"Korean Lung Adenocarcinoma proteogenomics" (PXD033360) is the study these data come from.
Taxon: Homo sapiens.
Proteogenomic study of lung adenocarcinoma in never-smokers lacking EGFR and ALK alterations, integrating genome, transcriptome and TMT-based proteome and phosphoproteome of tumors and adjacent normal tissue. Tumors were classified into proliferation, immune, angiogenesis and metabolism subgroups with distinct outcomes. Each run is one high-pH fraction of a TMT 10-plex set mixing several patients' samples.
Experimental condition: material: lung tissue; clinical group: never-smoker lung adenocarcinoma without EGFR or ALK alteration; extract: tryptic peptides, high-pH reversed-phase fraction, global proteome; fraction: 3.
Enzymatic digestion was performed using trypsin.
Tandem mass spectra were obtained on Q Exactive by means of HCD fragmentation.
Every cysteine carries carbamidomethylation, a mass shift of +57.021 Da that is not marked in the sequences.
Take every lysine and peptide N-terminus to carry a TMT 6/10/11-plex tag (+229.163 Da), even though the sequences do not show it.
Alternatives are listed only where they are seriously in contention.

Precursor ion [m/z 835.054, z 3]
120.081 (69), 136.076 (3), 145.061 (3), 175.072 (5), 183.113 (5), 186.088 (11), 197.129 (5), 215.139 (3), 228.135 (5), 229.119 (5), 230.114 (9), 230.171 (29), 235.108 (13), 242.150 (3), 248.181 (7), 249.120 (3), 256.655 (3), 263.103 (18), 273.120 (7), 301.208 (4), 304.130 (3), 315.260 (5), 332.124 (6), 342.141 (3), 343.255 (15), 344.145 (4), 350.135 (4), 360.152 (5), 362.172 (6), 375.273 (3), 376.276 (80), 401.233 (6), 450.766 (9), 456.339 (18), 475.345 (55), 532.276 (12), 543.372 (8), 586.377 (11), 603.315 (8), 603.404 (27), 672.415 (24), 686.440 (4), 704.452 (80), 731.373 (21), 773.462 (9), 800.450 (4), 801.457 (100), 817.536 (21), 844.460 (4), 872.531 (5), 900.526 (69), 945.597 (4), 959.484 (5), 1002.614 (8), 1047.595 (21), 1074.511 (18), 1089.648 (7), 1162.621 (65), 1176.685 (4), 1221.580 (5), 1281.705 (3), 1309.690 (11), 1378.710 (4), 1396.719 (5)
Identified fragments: 301.21 -> b1; 532.28 -> b3; 603.32 -> b4; 731.37 -> b5; 844.46 -> b6; 959.48 -> b7; 1074.51 -> b8; 1221.58 -> b9; 228.14 -> y2-H2O; 229.12 -> y2-NH3; 120.08 -> immonium F; 136.08 -> immonium Y; 230.17 -> cleaved tag
Potential peptides:
1) AACAQLN(+0.98)DFLQEYGTQGCQV (85%)
Elemental formula: C103[13C]4H164N27[15N]O37S2
Calculated mass: 2502.1358 Da
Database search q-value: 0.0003
Stretches of unproven order: A2-C3, L10-V20